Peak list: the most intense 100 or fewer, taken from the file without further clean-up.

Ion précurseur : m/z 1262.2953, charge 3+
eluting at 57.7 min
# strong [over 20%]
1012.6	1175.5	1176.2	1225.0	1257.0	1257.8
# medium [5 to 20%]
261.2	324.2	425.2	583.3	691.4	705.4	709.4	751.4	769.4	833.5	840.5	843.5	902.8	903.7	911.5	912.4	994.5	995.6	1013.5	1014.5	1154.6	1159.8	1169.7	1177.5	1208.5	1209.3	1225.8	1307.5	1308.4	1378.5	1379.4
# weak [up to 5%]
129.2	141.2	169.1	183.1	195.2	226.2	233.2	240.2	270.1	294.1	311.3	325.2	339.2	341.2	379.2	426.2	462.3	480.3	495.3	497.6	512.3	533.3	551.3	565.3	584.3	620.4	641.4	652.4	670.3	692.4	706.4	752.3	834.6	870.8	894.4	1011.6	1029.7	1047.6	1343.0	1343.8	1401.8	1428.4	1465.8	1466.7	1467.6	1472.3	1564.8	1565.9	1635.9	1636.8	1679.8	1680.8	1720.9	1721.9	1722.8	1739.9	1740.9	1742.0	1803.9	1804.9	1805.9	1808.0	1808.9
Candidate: IFPPETSASVAATPPPSTASAPAAVN[Deamidated]SSASADKPLSNM[Oxidation]K (prob. 0.40) / IFPPETSASVAATPPPSTASAPAAVNSSASADKPLSNM[Oxidation]K selected as M+1 (prob. 0.10)
Precursor neutral mass: 3783.864 Da
Labelled peaks (best match): 233.2 is a2; 261.2 is b2; 495.3 is y4; 705.4 is y6; 706.4 is y6 13C; 833.5 is y7; 834.6 is y7 13C; 843.5 is b8; 1011.6 is b10-18; 1012.6 is b10-17; 1013.5 is b10-17 13C; 1029.7 is b10; 1154.6 is b12-17; 1169.7 is y37-18(3+); 1175.5 is y37(3+); 1177.5 is y11; 1208.5 is y25(2+) or b26-18(2+); 1225.0 is y38(3+); 1307.5 is y27(2+)

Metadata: The specimen is from Homo sapiens. Peptides were generated by digestion with trypsin. Fragment spectra were generated by HCD and measured on Orbitrap Fusion. Fragment tolerance: 0.5 m/z.